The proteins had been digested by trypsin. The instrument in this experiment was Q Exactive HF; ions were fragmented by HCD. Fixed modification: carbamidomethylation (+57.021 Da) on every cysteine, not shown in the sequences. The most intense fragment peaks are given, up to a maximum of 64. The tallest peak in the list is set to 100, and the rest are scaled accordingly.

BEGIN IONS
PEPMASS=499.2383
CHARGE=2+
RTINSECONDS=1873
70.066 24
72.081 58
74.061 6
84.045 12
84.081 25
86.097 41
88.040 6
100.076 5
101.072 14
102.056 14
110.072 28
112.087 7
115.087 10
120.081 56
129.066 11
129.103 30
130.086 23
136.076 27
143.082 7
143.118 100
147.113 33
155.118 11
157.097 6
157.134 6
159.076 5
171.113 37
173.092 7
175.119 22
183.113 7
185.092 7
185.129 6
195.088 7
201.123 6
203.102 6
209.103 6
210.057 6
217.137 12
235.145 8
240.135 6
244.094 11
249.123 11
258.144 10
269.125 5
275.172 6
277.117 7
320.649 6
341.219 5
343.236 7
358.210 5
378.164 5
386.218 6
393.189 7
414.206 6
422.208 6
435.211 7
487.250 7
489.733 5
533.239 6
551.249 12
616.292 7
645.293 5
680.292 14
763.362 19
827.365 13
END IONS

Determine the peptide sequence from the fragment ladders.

Precursor m/z 499.2383, charge 2+, neutral mass 996.462 Da.

From the C-terminus, the y series, with water plus one proton (19.018) as its origin:
y1 147.113: +128.095 = K
y2 275.172: +128.059 = Q
y3 422.208: +147.036 = M(+15.99)
y4 551.249: +129.041 = E
y5 680.292: +129.043 = E
y6 827.365: +147.073 = F
Final y -> MH+: 170.10 = a gap that could be A + V, or G + L/I

Sequence with mass gaps: [170.10]FEEM[+15.9949]QK.

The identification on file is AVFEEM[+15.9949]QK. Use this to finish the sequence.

170.10 = AV (calculated 170.106)
Its calculated mass is 996.459 Da, and the precursor gives 996.462.

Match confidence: secure
What each peak is:
a2: 143.12
immonium V: 72.08
immonium F: 120.08
b2: 171.11
y1: 147.11
y1-H2O: 129.10
immonium K-NH3: 84.08
y1-NH3: 130.09
y6-CH4SO: 763.36
immonium Q: 101.07
immonium E: 102.06
y5: 680.29
y6: 827.37
immonium E-H2O: 84.05
y4: 551.25
int. FE-CO: 249.12
y2-NH3: 258.14
int. FE: 277.12
y4-CH4SO: 487.25
y5-CH4SO: 616.29
y3: 422.21
y4-H2O: 533.24
y2: 275.17
y3-CH4SO: 358.21